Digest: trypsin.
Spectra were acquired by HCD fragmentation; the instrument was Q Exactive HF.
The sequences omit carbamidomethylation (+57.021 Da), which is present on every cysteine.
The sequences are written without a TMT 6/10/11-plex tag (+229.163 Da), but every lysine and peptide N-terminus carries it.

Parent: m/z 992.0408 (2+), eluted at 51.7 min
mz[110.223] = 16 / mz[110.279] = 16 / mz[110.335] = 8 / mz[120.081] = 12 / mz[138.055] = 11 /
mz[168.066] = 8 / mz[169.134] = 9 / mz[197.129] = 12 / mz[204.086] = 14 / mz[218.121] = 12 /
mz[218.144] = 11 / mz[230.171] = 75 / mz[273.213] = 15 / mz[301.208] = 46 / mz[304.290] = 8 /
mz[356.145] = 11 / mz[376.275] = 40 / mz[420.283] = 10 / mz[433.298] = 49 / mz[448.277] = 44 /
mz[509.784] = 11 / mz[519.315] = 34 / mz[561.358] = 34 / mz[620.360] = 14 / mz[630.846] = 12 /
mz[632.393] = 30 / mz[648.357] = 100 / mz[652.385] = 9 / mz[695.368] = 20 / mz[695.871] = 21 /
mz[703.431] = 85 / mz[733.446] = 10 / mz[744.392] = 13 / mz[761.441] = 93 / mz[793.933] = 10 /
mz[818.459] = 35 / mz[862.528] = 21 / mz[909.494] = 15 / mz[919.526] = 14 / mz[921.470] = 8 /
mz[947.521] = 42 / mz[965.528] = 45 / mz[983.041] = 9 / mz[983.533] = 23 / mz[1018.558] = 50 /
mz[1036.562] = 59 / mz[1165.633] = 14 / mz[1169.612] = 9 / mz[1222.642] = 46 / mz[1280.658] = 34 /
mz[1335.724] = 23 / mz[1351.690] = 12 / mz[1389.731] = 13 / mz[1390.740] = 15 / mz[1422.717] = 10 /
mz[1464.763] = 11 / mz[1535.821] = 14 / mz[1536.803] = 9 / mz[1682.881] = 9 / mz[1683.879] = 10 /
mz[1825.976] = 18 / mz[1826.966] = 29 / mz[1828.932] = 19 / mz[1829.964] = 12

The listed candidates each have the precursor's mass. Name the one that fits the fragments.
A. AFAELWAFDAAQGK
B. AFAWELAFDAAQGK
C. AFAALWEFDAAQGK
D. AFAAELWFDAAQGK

Selected: A, AFAELWAFDAAQGK. Series b and y, matched ions: 24 for A, 20 for B, 18 for C and 18 for D.

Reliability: very high
Peak labels:
376.275,y_1+ +K
433.298,y_2+ +G
561.358,y_3+ +Q
632.393,y_4+ +A
703.431,y_5+ +A
818.459,y_6+ +D
965.528,y_7+ +F
1036.562,y_8+ +A
1222.642,y_9+ +W
1335.724,y_10+ +L
1464.763,y_11+ +E
1535.821,y_12+ +A
1682.881,y_13+ +F
301.208,b_1+ +A
448.277,b_2+ +F
519.315,b_3+ +A
648.357,b_4+ +E
761.441,b_5+ +L
947.521,b_6+ +W
1018.558,b_7+ +A
1165.633,b_8+ +F
1280.658,b_9+ +D
1351.690,b_10+ +A
1422.717,b_11+ +A
509.784,y_8-H2O++
273.213,a_1+
420.283,a_2+
620.360,a_4+
733.446,a_5+
919.526,a_6+
983.041,parent-H2O++
983.533,parent-NH3++
120.081,immonium F
230.171,cleaved tag
1683.879,y_13+ isotope